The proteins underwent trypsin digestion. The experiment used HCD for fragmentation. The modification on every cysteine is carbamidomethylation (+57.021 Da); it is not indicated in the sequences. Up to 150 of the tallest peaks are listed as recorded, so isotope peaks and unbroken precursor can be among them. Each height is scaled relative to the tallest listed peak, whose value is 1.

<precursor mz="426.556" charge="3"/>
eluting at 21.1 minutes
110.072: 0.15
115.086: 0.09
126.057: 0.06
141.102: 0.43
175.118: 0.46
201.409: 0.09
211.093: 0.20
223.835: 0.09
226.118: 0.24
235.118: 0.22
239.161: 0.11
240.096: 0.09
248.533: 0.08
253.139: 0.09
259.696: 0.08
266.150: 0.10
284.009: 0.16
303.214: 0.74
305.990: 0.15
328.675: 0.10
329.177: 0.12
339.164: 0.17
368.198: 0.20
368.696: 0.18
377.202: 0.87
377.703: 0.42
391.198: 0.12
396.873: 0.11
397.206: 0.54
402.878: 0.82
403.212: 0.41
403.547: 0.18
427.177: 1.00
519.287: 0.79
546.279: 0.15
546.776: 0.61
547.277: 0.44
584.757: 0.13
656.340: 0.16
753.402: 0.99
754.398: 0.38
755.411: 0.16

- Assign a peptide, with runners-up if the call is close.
  APQEVPHSEKR
ID confidence: 0.99
Runners-up: none close

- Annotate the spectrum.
  y6 753.402, y6 2+ 377.202, y10 3+ 402.878, y4 519.287, y2 303.214, y9-NH3 2+ 546.776, y1 175.118, y9-NH3 2+ iso1 547.277, a2 141.102, y6 2+ iso1 377.703, y10 3+ iso1 403.212, internal PQ 226.118, internal PH 235.118, y6-H2O 2+ 368.198, y6-H2O 2+ iso1 368.696, y10 3+ iso2 403.547, y5 656.340, imm(H) 110.072, y9-H2O 2+ 546.279, y5 2+ 328.675